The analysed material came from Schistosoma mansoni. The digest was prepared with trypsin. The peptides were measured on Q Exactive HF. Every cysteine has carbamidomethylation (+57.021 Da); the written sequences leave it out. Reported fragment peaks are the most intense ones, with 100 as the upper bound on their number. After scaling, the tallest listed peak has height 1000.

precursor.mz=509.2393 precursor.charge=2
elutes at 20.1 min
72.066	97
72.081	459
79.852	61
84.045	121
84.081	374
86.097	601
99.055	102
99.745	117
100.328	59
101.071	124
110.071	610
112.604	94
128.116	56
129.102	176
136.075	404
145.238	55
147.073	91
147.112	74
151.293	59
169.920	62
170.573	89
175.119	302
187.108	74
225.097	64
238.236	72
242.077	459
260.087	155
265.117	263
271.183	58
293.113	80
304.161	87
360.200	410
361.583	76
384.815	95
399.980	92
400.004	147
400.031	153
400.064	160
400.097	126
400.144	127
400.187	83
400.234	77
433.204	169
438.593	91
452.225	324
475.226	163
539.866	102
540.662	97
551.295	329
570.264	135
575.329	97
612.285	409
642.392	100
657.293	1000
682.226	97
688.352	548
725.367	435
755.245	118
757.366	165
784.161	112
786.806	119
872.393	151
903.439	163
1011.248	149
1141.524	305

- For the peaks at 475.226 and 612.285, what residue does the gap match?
  A residue mass of 137.059, that of histidine (H), matches the observed gap of 137.059.

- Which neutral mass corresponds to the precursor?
  Evaluating 2 × (m/z − 1.00728) gives 1016.464 Da.

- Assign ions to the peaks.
  84.045: immonium E-H2O | 86.097: immonium L/I | 101.071: immonium Q | 110.071: immonium H | 136.075: immonium Y | 175.119: y1 | 265.117: a2 | 293.113: b2 | 360.200: y3 | 475.226: y4 | 612.285: y5 | 725.367: y6

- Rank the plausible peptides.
    YELHDQGR, 99%

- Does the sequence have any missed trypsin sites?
  None were missed.

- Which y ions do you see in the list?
  y1, y3, y4, y5 and y6.